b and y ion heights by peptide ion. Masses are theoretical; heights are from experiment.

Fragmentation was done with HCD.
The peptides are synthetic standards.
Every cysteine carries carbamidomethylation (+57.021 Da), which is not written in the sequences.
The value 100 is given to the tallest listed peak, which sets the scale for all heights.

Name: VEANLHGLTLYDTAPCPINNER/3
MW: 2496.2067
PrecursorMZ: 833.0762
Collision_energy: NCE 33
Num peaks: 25
175.119 7 y1
229.118 7 b2
300.155 1 b3
304.162 1 y2
371.696 6 y6++
414.198 2 b4
451.711 6 y7++
500.237 10 y8++
527.282 2 b5
532.247 9 y4
645.331 4 y5
664.341 9 b6
721.363 7 b7
742.384 73 y6
834.447 9 b8
902.415 13 y7
935.495 10 b9
999.468 100 y8
1048.579 9 b10
1070.505 5 y9
1171.552 3 y10
1211.642 4 b11
1286.579 3 y11
1326.669 4 b12
1498.754 3 b14

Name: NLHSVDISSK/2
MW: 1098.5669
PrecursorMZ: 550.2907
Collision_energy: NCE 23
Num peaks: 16
147.113 1 y1
228.134 8 b2
234.145 3 y2
321.177 4 y3
365.193 15 b3
434.261 15 y4
436.727 100 y8++
452.225 3 b4
493.269 10 y9++
549.288 3 y5
648.356 4 y6
666.321 11 b6
735.388 27 y7
779.405 1 b7
866.437 1 b8
872.447 23 y8

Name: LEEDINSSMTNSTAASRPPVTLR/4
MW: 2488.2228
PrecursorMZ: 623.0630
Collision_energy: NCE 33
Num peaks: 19
175.119 49 y1
243.134 41 b2
288.203 5 y2
463.283 8 y8++
487.203 18 b4
498.801 31 y9++
534.320 61 y10++
584.844 48 y11++
600.288 7 b5
628.359 66 y12++
682.425 24 y6
685.381 85 y13++
714.330 7 b6
735.905 100 y14++
801.362 4 b7
801.425 38 y15++
844.941 21 y16++
888.457 16 y17++
945.479 10 y18++

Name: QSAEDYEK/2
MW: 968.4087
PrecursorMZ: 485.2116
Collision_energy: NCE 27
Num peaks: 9
147.113 50 y1
216.098 11 b2
276.155 11 y2
377.666 28 y6++
439.219 50 y3
554.246 100 y4
683.288 56 y5
754.325 61 y6
841.357 28 y7

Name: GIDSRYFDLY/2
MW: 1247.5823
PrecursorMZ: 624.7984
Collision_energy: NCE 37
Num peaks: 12
171.113 7 b2
182.081 35 y1
286.140 3 b3
295.165 7 y2
529.273 11 b5
692.336 4 b6
839.405 5 b7
876.425 2 y6
954.432 100 b8
963.457 9 y7
1067.516 7 b9
1078.484 18 y8

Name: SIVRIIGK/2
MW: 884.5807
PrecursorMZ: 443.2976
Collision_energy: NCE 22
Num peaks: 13
147.113 28 y1
201.123 35 b2
204.134 60 y2
317.218 6 y3
343.240 20 y6++
399.782 9 y7++
430.302 4 y4
456.293 11 b4
569.377 19 b5
586.404 20 y5
682.461 95 b6
685.472 100 y6
739.482 52 b7

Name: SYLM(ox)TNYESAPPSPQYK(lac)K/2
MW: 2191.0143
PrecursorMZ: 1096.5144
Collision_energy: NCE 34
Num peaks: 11
147.113 11 y1
251.103 19 b2
347.229 11 y2
364.187 21 b3
510.292 12 y3
511.222 5 b4
735.404 34 y5
822.436 7 y6
919.488 15 y7
1016.541 100 y8
1174.610 6 y10

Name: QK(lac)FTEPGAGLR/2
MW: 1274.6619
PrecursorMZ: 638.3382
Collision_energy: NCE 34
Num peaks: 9
175.119 67 y1
285.672 5 y6++
288.203 8 y2
329.182 20 b2
476.250 13 b3
570.336 100 y6
699.378 16 y7
800.426 41 y8
947.495 76 y9